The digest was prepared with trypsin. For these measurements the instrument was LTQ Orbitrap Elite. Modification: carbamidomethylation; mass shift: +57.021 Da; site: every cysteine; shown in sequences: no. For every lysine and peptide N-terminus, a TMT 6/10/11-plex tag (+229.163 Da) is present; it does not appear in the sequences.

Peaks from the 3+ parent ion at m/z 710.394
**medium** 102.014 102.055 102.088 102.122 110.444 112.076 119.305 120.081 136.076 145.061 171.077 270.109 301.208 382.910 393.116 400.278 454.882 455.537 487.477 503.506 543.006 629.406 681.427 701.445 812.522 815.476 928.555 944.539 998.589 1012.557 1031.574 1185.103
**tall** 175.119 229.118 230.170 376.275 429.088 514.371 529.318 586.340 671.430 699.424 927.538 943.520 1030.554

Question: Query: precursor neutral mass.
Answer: Taking the proton mass 1.00728 off the m/z and then multiplying by 3 gives 2128.160 Da.

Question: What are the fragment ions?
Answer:
mz,ion
699.424,b5+
586.340,b4+
943.520,y9+
927.538,b7+
1030.554,y10+
175.119,y1+
514.371,y4+
230.170,intact tag
229.118,internal-VE
671.430,a5+
529.318,b3+
400.278,b2+
102.055,imm. E
629.406,y5+
301.208,b1+
145.061,internal-SG

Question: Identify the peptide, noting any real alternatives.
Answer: AVEGLLDATSGADADLLLR (prob. 99%)

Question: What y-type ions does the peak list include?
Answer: y1, y4, y5, y9 and y10.

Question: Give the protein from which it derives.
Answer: CCR4-NOT transcription complex, subunit 1 (Cnot1, G3V7M0), residues 1665 to 1683.

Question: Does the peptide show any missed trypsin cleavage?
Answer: No.

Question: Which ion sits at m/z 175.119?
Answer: m/z 175.119 = y1+; the last residue (R), charge 1+.